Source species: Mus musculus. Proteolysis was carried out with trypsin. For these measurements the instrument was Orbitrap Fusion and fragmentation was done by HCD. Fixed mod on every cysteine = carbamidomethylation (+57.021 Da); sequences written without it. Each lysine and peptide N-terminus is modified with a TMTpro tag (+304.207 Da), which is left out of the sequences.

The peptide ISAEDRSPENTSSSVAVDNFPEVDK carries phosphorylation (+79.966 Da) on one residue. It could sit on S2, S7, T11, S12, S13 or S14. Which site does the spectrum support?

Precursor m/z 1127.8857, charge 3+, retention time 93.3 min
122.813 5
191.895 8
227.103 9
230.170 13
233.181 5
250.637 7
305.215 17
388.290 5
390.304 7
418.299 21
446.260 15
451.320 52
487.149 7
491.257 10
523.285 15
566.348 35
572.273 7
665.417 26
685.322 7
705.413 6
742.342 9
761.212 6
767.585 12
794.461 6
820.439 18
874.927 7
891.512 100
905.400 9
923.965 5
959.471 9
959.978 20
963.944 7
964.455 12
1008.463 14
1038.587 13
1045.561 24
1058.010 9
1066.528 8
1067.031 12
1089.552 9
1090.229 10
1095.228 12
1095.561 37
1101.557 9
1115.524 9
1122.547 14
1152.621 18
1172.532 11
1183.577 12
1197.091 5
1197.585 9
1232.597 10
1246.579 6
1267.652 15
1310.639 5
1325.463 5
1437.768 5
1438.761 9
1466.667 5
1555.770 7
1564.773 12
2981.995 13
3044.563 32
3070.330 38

S7 bears the modification, and the peptide is ISAEDRS[Phospho]PENTSSSVAVDNFPEVDK. The assignment to S7 agrees with b(7) 2+ at 572.273, b(9) 2+ at 685.322 and b(10) 2+ at 742.342, while the assignment to T11 does not. b(4) at 705.413 and b(5) at 820.439 can be matched with the modification on S7, but not with it on S2. On the basis of b(7) 2+ at 572.273, b(9) 2+ at 685.322 and b(10) 2+ at 742.342, the site that fits is S7, not S12.

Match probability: 99%
Assignments:
891.512	y(5)
451.320	y(1)
1095.561	precursor-H3PO4 3+ isotope
566.348	y(2)
665.417	y(3)
1045.561	b(7)-H3PO4
418.299	b(1)
959.978	b(16)-H3PO4 2+ isotope
820.439	b(5)
1152.621	y(7)
305.215	cleaved tag
523.285	b(7)-H3PO4 2+
446.260	y(5) 2+
1267.652	y(8)
1008.463	b(16) 2+
1038.587	y(6)
1067.031	b(18)-H3PO4 2+ isotope
1095.228	precursor-H3PO4 3+
1172.532	b(19) 2+
1058.010	b(17) 2+
959.471	b(16)-H3PO4 2+
1197.585	b(20)-H3PO4 2+ isotope
742.342	b(10) 2+
227.103	internal PE
1115.524	b(18) 2+
1438.761	y(10) isotope
1066.528	b(18)-H3PO4 2+
963.944	b(15)-H2O 2+
390.304	a(1)
685.322	b(9) 2+
572.273	b(7) 2+
705.413	b(4)
794.461	y(4)
923.965	b(15)-H3PO4 2+
1197.091	b(20)-H3PO4 2+
1437.768	y(10)